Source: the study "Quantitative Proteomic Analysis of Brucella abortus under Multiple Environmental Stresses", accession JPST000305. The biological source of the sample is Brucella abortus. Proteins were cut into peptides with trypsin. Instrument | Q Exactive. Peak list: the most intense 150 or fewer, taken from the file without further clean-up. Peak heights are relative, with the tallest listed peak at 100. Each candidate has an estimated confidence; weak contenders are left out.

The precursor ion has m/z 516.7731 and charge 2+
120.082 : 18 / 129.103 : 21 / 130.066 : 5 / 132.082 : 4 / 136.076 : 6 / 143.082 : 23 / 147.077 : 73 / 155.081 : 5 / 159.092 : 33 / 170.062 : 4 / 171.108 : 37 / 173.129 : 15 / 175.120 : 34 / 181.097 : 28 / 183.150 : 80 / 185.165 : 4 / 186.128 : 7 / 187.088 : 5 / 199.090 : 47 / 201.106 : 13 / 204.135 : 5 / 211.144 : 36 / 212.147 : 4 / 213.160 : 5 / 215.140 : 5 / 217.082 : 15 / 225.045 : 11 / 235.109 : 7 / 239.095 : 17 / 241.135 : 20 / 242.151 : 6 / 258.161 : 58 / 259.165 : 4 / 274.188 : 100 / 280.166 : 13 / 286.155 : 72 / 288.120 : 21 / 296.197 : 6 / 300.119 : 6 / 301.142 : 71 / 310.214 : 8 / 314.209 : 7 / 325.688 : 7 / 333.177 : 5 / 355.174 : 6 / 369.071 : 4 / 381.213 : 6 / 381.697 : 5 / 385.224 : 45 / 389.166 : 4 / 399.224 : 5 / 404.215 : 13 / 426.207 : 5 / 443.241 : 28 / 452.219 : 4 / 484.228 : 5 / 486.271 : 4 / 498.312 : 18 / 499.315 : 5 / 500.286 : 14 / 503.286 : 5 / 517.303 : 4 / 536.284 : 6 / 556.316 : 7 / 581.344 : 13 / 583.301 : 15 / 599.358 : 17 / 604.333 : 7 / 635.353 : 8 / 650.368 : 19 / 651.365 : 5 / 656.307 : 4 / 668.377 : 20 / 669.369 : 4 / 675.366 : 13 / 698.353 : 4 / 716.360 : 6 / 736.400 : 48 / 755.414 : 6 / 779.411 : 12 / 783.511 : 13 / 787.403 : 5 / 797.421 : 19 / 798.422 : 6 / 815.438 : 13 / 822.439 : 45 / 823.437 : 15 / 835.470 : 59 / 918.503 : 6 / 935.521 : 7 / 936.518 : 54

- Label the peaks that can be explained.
  y2 147.077, W immonium 159.092, a2 258.161, a2 iso1 259.165, b2 286.155, int. SEA 288.120, int. VLT-H2O 296.197, int. VLT 314.209, b3 385.224, int. TSEA 389.166, b4 498.312, b4 iso1 499.315, b5-H2O 581.344, b5 599.358, b6-H2O 668.377, b7-H2O 797.421, b7-H2O iso1 798.422, b7 815.438

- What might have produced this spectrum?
  WVVLTSEAAG
Match confidence: confident